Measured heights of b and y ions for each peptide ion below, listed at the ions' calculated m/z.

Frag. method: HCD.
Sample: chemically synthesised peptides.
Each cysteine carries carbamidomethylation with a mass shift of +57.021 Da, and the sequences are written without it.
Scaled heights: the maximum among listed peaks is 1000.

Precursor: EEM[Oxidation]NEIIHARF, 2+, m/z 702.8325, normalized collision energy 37
[166.086, 350] (y1)
[259.092, 130] (b2)
[322.187, 210] (y2)
[393.224, 370] (y3)
[406.128, 70] (b3)
[530.283, 1000] (y4)
[643.367, 890] (y5)
[756.452, 610] (y6)
[885.494, 300] (y7)
[999.537, 350] (y8)

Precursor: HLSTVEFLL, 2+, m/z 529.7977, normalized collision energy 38
[132.102, 240] (y1)
[245.186, 180] (y2)
[251.150, 590] (b2)
[338.182, 110] (b3)
[439.230, 150] (b4)
[521.297, 40] (y4)
[538.298, 280] (b5)
[667.341, 1000] (b6)
[814.409, 230] (b7)

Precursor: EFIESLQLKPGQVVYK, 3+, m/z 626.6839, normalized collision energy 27
[147.113, 50] (y1)
[277.118, 150] (b2)
[310.176, 90] (y2)
[390.202, 20] (b3)
[395.727, 50] (y7^2+)
[409.245, 30] (y3)
[459.774, 50] (y8^2+)
[508.313, 10] (y4)
[516.316, 10] (y9^2+)
[580.345, 90] (y10^2+)
[636.887, 180] (y11^2+)
[680.403, 700] (y12^2+)
[693.393, 10] (y6)
[744.925, 1000] (y13^2+)
[790.446, 340] (y7)
[801.467, 520] (y14^2+)
[875.001, 30] (y15^2+)
[918.541, 70] (y8)
[1031.625, 50] (y9)

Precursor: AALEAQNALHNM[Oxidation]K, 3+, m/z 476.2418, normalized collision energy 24
[143.081, 230] (b2)
[256.166, 90] (b3)
[294.148, 20] (y2)
[385.208, 30] (b4)
[408.191, 60] (y3)
[422.211, 30] (y7^2+)
[486.240, 80] (y8^2+)
[521.759, 710] (y9^2+)
[545.250, 60] (y4)
[586.280, 860] (y10^2+)
[642.822, 1000] (y11^2+)
[658.334, 50] (y5)
[678.340, 180] (y12^2+)
[729.371, 30] (y6)
[843.414, 60] (y7)
[971.473, 10] (y8)
[1042.510, 20] (y9)

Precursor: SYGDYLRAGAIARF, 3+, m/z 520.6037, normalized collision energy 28
[166.086, 10] (y1)
[251.103, 60] (b2)
[487.798, 20] (y9^2+)
[569.330, 90] (y10^2+)
[626.844, 70] (y11^2+)
[655.354, 1000] (y12^2+)
[736.886, 50] (y13^2+)